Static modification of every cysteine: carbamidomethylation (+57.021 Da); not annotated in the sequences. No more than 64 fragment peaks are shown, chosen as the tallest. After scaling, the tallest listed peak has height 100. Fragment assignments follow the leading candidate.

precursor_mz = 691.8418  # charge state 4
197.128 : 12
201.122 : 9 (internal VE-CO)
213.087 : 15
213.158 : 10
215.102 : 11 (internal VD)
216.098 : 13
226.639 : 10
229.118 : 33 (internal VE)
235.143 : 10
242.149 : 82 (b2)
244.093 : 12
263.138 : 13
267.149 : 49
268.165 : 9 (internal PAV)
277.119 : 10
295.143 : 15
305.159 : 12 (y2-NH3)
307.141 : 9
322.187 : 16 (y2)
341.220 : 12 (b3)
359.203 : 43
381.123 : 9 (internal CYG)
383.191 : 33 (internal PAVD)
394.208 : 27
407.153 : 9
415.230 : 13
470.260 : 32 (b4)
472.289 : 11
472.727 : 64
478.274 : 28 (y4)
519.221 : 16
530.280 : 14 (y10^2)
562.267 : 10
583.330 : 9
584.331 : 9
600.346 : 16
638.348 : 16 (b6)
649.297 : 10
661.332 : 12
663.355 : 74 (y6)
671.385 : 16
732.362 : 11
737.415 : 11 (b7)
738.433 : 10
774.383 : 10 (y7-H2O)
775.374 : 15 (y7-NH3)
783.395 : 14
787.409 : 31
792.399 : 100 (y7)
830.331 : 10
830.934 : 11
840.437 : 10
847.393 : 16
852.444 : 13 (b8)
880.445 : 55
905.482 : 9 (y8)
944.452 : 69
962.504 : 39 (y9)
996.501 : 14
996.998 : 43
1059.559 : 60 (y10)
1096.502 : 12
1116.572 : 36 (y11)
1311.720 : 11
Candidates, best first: {"LQVEPAVDTSGVQCYGPGIEGQGVFR with an M+1 precursor": "90%"}
Mods: only the fixed ones | Bond coverage: 14 of 25 | Protein match: Filamin-A (FLNA, P21333) | Protein positions: 1247-1272 | Measured neutral mass: 2763.338 Da (M+1 peak) | Order not fixed by the main ion series: L1-Q2, P5-A6, T9-Y15, G21-Q22, G23-V24, F25-R26

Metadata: Material from Homo sapiens was analysed. Recorded for this sample: clinical group: rheumatoid arthritis; material: CD19+ B cells; treatment: tocilizumab; time: 4 months; method: LC-MS/MS Q Exactive. Protease used: trypsin. Ion dissociation was performed by HCD.